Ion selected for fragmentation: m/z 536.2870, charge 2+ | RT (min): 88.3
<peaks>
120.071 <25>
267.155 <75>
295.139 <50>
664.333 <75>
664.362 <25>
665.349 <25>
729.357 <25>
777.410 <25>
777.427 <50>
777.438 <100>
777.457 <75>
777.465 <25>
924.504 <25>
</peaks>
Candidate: FFIDNIFR 85%
Modifications: none
Formula: C53H74N12O12
Theoretical neutral mass: 1070.5549 Da
Matched intensity: 33%
Bond coverage: 3 of 7
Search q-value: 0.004
Neutral mass: 1070.559 Da
Explained peaks: 664.333 [y5], 295.139 [b2], 777.427 [y6], 924.504 [y7]

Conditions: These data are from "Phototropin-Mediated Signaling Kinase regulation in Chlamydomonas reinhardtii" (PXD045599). The sample originates from Chlamydomonas reinhardtii. Peptides were generated by digestion with trypsin. The instrument used was TripleTOF 5600.